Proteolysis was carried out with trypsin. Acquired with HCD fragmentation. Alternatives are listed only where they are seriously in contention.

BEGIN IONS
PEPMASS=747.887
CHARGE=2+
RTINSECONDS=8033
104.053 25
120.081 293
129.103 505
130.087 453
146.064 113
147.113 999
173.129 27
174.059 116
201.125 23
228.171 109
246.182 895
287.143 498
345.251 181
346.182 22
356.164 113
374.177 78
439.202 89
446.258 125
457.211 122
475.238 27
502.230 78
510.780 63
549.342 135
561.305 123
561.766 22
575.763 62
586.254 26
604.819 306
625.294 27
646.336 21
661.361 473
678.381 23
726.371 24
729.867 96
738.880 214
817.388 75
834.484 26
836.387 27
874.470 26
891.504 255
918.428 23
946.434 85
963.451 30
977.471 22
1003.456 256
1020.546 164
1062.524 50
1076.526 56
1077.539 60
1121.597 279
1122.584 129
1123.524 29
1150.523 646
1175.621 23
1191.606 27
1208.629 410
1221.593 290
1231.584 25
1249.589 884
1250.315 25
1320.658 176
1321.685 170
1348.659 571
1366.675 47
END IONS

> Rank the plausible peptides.
(+42.01)-MLSTEGREGFVVK (99%)

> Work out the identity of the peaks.
imm(M) at 104.053; imm(F) at 120.081; y1-18 at 129.103; y1-17 at 130.087; a1 at 146.064; y1 at 147.113; int(LS-28) at 173.129; b1 at 174.059; int(LS) at 201.125; y2-18 at 228.171; y2 at 246.182; b2 at 287.143; y3 at 345.251; a3 at 346.182; b3-18 at 356.164; b3 at 374.177; y8^2 at 446.258; b4-18 at 457.211; b9^2 at 502.230; y9^2 at 510.780; y5 at 549.342; y10^2 at 561.305; b10^2 at 575.763; b5-18 at 586.254; y11^2 at 604.819; b11^2 at 625.294; y12^2 at 661.361; y6 at 678.381; precursor-18^2 at 738.880; b7 at 817.388; y7 at 834.484; y8 at 891.504; b8 at 946.434; b9 at 1003.456; y9 at 1020.546; y10 at 1121.597; b10 at 1150.523; y11-17 at 1191.606; y11 at 1208.629; a11 at 1221.593; b11-18 at 1231.584; b11 at 1249.589; a12 at 1320.658; b12 at 1348.659

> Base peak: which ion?
Ion y1 is the peak at m/z 147.113: the last residue (K), charge 1+.